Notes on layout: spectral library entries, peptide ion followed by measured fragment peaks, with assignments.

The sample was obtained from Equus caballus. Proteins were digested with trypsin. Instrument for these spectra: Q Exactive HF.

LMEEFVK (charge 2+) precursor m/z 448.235
130.0867 15 y(1)-NH3
136.0763 14
143.1186 4
147.0440 2
147.1133 26 y(1)
149.0240 4
157.0979 3
160.9478 2
169.1341 100
175.1199 13
178.0536 2
185.0932 3
187.1451 5
199.1814 2
201.1241 4
210.0262 3
213.9963 2
217.1374 40 a(2)
219.1503 4
219.7022 2
228.1706 2 y(2)-H2O
231.0986 3
233.0967 3
241.0824 3
245.1326 5 b(2)
246.1819 20 y(2)
249.1245 4
259.0935 28
261.0908 19
277.1190 3
303.7519 12
337.9543 2
360.1578 4
362.0270 3
372.0074 2
388.1518 9 int EEF-H2O
390.1348 18 int MEE
393.2504 13 y(3)
406.1627 15 int EEF
477.2368 2
509.2083 3
514.3726 4
522.2930 8 y(4)
537.2027 9 int MEEF
633.3243 3 y(5)-H2O
642.4316 4
651.3362 18 y(5)
697.1496 2
713.4691 8
728.7515 2
782.3770 12 y(6)
862.9377 2
Certainty: high, 99%